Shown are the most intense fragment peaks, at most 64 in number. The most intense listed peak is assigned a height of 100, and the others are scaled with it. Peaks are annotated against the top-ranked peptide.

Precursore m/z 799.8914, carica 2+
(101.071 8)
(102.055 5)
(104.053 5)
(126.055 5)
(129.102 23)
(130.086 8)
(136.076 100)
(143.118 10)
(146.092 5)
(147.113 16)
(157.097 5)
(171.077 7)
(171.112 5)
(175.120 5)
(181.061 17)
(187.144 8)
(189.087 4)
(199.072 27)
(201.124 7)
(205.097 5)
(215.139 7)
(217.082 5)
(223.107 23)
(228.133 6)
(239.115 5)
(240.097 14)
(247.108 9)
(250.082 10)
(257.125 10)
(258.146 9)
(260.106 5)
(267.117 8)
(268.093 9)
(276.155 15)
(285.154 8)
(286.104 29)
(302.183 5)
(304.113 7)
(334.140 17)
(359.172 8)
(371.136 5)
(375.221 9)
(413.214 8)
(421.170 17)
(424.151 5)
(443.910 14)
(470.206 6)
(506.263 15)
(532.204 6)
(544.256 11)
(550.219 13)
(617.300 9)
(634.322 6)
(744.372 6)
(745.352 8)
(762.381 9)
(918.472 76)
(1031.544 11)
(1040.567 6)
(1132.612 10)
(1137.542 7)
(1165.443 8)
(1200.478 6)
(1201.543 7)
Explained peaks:
147.11,y1
276.16,y2
375.22,y3
506.26,y4
634.32,y5
762.38,y6
918.47,y8
1031.54,y9
217.08,b2
304.11,b3
129.10,y1-H2O
130.09,y1-NH3
258.15,y2-H2O
617.30,y5-NH3
744.37,y6-H2O
745.35,y6-NH3
199.07,b2-H2O
286.10,b3-H2O
550.22,b5-H2O
102.06,a1
189.09,a2
143.12,internal-IG-CO
157.10,internal-GV
171.11,internal-IG
187.14,internal-TI-CO
215.14,internal-TI
228.13,internal-VQ
257.13,internal-QQ
260.11,internal-QM
285.15,internal-GVQ
359.17,internal-QMV
413.21,internal-GVQQ
101.07,imm(Q)
104.05,imm(M)
136.08,imm(Y)
Interpretation: ESSYTIGVQQMVEK, very high, 99%
Mods: none; Formula: C68H111N17O25S; Calculated monoisotopic mass: 1597.7658 Da; Error: +1.5 ppm; Explained intensity: 66%; Bonds covered: 10 of 13; Protein match: ABC transporter, solute-binding protein (FUT82_12855, A0A0B7H1U7); Measured neutral mass: 1597.768 Da

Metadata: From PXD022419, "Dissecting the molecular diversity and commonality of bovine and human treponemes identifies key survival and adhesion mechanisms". Recorded for this sample: material: cell pellet. enzyme=trypsin. MS/MS acquired on Q Exactive.